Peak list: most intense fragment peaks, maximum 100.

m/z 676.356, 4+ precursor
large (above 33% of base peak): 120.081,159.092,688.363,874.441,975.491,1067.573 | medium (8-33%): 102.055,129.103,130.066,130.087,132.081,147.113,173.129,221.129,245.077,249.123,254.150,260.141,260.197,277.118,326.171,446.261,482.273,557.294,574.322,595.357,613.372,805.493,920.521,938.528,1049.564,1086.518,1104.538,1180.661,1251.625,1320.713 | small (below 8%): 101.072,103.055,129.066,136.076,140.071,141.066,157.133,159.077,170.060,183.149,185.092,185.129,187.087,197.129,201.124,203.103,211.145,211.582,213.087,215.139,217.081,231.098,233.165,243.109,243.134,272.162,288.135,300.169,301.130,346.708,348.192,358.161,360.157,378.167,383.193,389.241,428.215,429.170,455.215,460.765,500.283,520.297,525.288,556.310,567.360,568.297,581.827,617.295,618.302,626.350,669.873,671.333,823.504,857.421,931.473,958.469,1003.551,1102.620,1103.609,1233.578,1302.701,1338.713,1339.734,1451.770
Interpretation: ETLRLPLDEIASIFETWNQGELK
How sure: 99%
Chemical formula: C122H192N30O39
Bond coverage: 18 of 22
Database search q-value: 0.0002
Protein: 6-phosphogluconate dehydrogenase, NAD(+)-dependent, decarboxylating (gntZ, P12013)
Taxon: Bacillus subtilis
Assignments:
101.072	Q immonium
102.055	a1
120.081	F immonium
129.103	y1-H2O
130.087	y1-NH3
141.066	int AS-H2O
147.113	y1
157.133	int IA-CO
159.077	int AS
159.092	W immonium
173.129	int SI-CO
183.149	int LP-CO
185.129	int IA
197.129	int TL-H2O
201.124	int SI
203.103	a2
211.145	int LP
213.087	b2-H2O
215.139	int TL
217.081	int DE-CO
231.098	b2
243.109	int NQ
243.134	int EI
245.077	int DE
249.123	int FE-CO
254.150	int IAS-H2O
260.141	int TW-CO
260.197	y2
272.162	int IAS
277.118	int FE
288.135	int TW
301.130	int WN
326.171	b3-H2O
346.708	b6-H2O^2
348.192	int SIF
358.161	int LDE
360.157	int FET-H2O
378.167	int FET
389.241	y3
428.215	int QGEL
429.170	int NQGE
446.261	y4
455.215	int PLDE
460.765	b8-H2O^2
482.273	b4-H2O
500.283	b4
525.288	b9-H2O^2
556.310	y5-H2O
557.294	y5-NH3
568.297	int PLDEI
574.322	y5
581.827	b10-H2O^2
595.357	b5-H2O
613.372	b5
617.295	y10-H2O^2
626.350	b11^2
669.873	b12^2
671.333	y6-NH3
688.363	y6
805.493	b7-H2O
823.504	b7
857.421	y7-NH3
874.441	y7
920.521	b8-H2O
938.528	b8
958.469	y8-NH3
975.491	y8
1049.564	b9-H2O
1067.573	b9
1086.518	y9-H2O
1104.538	y9
1180.661	b10
1233.578	y10-H2O
1320.713	b12-H2O
1338.713	b12

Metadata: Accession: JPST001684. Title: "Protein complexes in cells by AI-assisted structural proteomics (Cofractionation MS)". Biological source: Bacillus subtilis subsp. subtilis str. 168. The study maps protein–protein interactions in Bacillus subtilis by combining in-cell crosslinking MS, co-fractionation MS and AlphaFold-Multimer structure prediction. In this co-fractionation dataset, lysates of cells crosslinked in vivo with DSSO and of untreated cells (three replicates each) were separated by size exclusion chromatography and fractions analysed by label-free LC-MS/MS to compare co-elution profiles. Enzyme used for proteolysis: trypsin. The experiment used Q Exactive as its mass spectrometer.